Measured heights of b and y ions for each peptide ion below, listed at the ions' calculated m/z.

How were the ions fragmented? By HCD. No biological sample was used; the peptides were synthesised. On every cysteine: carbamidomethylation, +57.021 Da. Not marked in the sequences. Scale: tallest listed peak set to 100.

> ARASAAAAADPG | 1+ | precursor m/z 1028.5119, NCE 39
• 173.092   11 [y2]
• 228.146   11 [b2]
• 288.119   3 [y3]
• 299.183   4 [b3]
• 386.215   4 [b4]
• 457.252   5 [b5]
• 528.289   4 [b6]
• 599.326   3 [b7]
• 670.363   6 [b8]
• 741.400   5 [b9]
• 856.427   100 [b10]

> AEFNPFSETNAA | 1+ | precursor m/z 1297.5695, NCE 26
• 348.155   9 [b3]
• 462.198   16 [b4]
• 559.251   19 [b5]
• 706.320   23 [b6]
• 793.352   22 [b7]
• 836.378   100 [y8]
• 922.394   30 [b8]
• 950.421   9 [y9]
• 1023.442   21 [b9]
• 1137.485   13 [b10]
• 1208.522   57 [b11]

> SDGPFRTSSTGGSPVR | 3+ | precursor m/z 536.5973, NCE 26
• 175.119   4 [y1]
• 186.124   5 [y3 2+]
• 203.066   29 [b2]
• 229.640   2 [y4 2+]
• 260.088   8 [b3]
• 337.185   13 [y7 2+]
• 371.240   21 [y3]
• 380.701   1 [y8 2+]
• 424.698   4 [b8 2+]
• 458.272   9 [y4]
• 468.215   2 [b9 2+]
• 515.294   30 [y5]
• 518.738   4 [b10 2+]
• 552.791   8 [y11 2+]
• 572.315   77 [y6]
• 626.326   10 [y12 2+]
• 660.310   2 [b6]
• 673.363   23 [y7]
• 674.852   35 [y13 2+]
• 703.363   100 [y14 2+]
• 760.395   16 [y8]
• 760.876   13 [y15 2+]
• 847.427   2 [y9]
• 848.390   10 [b8]
• 935.422   10 [b9]
• 1036.469   2 [b10]

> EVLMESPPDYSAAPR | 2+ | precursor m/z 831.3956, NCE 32
• 175.119   1 [y1]
• 229.118   39 [b2]
• 272.172   10 [y2]
• 342.202   25 [b3]
• 343.209   4 [y3]
• 414.246   2 [y4]
• 438.714   6 [y8 2+]
• 473.243   3 [b4]
• 487.241   37 [y9 2+]
• 501.278   5 [y5]
• 602.285   2 [b5]
• 664.341   26 [y6]
• 779.368   5 [y7]
• 876.421   22 [y8]
• 973.474   100 [y9]
• 1060.506   61 [y10]
• 1189.548   39 [y11]
• 1320.589   25 [y12]
• 1433.673   7 [y13]

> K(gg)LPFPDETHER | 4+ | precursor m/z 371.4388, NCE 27
• 175.119   6 [y1]
• 221.114   2 [y3 2+]
• 271.638   2 [y4 2+]
• 295.135   5 [y7 3+]
• 304.162   5 [y2]
• 336.159   2 [y5 2+]
• 356.229   17 [b2]
• 376.509   11 [y9 3+]
• 393.672   7 [y6 2+]
• 441.220   9 [y3]
• 442.199   100 [y7 2+]
• 453.282   5 [b3]
• 515.733   13 [y8 2+]
• 542.268   13 [y4]
• 564.259   2 [y9 2+]
• 600.350   1 [b4]
• 671.311   19 [y5]
• 786.338   33 [y6]
• 883.390   29 [y7]
• 1030.459   2 [y8]

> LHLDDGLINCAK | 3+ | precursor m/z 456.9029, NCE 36
• 147.113   16 [y1]
• 218.150   27 [y2]
• 251.150   78 [b2]
• 303.157   3 [y5 2+]
• 359.699   1 [y6 2+]
• 364.234   20 [b3]
• 378.181   45 [y3]
• 479.261   8 [b4]
• 492.223   100 [y4]
• 576.279   5 [b10 2+]
• 594.288   5 [b5]
• 605.308   58 [y5]
• 651.310   60 [b6]
• 718.392   5 [y6]
• 764.394   14 [b7]

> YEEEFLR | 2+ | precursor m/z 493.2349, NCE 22
• 175.119   6 [y1]
• 288.203   5 [y2]
• 293.113   53 [b2]
• 422.156   6 [b3]
• 435.271   10 [y3]
• 551.198   2 [b4]
• 564.314   17 [y4]
• 693.357   100 [y5]
• 822.399   26 [y6]

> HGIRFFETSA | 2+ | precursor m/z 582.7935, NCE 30
• 177.087   49 [y2]
• 195.088   25 [b2]
• 278.135   13 [y3]
• 308.172   7 [b3]
• 379.708   12 [b6 2+]
• 444.230   67 [b7 2+]
• 464.273   5 [b4]
• 485.753   26 [y8 2+]
• 494.754   100 [b8 2+]
• 514.264   3 [y9 2+]
• 538.270   74 [b9 2+]
• 611.341   5 [b5]
• 758.410   9 [b6]
• 857.415   11 [y7]
• 887.452   40 [b7]
• 970.499   35 [y8]
• 988.500   20 [b8]
• 1027.521   70 [y9]